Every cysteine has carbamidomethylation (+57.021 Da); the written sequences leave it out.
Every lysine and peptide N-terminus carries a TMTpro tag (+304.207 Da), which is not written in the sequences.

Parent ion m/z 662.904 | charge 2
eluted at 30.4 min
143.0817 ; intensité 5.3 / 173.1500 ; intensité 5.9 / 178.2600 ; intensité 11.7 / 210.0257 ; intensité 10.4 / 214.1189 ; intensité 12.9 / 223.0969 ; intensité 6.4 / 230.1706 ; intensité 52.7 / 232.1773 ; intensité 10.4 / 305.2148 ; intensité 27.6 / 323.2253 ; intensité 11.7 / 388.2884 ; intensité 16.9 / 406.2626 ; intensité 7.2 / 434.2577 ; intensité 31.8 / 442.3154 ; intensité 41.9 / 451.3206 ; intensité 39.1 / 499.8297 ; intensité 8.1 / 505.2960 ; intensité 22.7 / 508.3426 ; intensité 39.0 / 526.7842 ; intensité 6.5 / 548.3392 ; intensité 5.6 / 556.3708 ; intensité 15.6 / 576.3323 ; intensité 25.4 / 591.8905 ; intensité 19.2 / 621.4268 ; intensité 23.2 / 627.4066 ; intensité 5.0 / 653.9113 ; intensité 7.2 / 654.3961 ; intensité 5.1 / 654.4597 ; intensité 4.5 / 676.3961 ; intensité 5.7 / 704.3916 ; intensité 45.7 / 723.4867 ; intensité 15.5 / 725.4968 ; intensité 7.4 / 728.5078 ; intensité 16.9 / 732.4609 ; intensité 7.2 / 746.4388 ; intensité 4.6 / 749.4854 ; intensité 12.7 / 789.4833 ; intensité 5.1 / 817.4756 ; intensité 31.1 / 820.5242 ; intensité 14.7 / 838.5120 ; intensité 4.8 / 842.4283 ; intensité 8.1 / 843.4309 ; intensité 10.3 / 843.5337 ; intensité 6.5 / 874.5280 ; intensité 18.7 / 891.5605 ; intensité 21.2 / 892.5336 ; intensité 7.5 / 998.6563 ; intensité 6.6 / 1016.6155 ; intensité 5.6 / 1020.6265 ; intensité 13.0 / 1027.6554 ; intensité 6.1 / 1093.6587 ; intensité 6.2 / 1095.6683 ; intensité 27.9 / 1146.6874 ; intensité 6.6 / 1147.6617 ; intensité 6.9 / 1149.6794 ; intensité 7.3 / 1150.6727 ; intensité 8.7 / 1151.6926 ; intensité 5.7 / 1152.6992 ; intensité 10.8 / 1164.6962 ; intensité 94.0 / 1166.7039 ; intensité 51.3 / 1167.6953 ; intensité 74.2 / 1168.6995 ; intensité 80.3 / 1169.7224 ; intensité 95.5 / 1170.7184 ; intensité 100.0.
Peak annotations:
704.39 b4
451.32 y1
508.34 y2
434.26 b1
817.48 b5
305.21 whole tag
576.33 b3
621.43 y3
505.30 b2
891.56 y6
874.53 y6-NH3
820.52 y5
749.49 y4
406.26 a1
732.46 y4-NH3
676.40 a4
548.34 a3
654.40 p-NH3++
789.48 a5
First choice: EAAQLGK, very likely, 90%
Monoisotopic mass: 1323.8007 Da; Share of listed intensity explained: 29%; Protein: Thioredoxin reductase 2, mitochondrial (Txnrd2, Q9JLT4); Position in protein: 57-63; Organism: Mus musculus

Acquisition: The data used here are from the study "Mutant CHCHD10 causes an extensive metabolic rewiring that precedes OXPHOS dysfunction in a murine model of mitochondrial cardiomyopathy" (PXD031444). Organism(s): Mus musculus. Recorded for this sample: material: heart. The protease here was trypsin. Acquired on Orbitrap Fusion Lumos with HCD.